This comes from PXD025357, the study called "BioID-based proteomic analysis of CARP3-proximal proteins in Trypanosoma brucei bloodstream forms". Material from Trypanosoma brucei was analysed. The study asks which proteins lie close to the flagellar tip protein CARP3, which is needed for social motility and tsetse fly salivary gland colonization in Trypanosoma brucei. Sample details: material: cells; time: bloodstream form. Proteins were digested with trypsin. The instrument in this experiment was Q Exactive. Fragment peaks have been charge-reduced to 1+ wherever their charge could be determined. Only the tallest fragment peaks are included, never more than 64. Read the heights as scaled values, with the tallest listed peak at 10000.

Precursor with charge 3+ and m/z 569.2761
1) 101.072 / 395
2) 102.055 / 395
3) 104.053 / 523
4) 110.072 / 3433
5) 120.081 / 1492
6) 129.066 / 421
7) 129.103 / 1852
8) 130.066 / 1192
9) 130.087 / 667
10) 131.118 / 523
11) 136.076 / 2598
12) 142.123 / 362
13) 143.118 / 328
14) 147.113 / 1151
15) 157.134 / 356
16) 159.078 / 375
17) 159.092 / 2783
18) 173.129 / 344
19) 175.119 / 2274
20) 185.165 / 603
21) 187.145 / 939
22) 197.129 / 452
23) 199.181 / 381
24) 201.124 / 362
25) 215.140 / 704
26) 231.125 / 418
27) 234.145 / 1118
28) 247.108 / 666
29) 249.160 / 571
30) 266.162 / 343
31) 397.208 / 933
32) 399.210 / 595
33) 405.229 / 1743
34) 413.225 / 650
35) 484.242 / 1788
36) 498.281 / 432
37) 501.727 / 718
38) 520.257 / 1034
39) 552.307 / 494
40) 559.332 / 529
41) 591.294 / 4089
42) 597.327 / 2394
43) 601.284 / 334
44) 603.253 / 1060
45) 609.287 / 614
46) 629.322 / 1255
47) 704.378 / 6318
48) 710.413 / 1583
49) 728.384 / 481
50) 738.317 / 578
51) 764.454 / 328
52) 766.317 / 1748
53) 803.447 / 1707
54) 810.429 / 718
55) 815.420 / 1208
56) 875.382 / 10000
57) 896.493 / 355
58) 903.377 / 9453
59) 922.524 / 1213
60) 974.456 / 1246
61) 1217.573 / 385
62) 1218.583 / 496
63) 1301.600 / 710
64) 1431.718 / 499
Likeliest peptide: (pyro)-QYGDRYHVLADMVR
Certainty: 99%
Theoretical neutral mass: 1704.8042 Da; Matched intensity: 58%; Bond coverage: 9 of 13; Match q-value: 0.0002; Residues the ladder does not order: Q1-Y2, G3-R5, M12-V13
Peak identities: 875.382 = a7, 903.377 = b7, 704.378 = y6, 591.294 = y5, 110.072 = H immonium, 136.076 = Y immonium, 175.119 = y1, 766.317 = b6, 405.229 = y3, 803.447 = y7, 603.253 = b5, 520.257 = y4, 501.727 = b8^2+, 1301.600 = b11, 247.108 = a2, 738.317 = a6, 104.053 = M immonium, 1431.718 = y12, 101.072 = Q immonium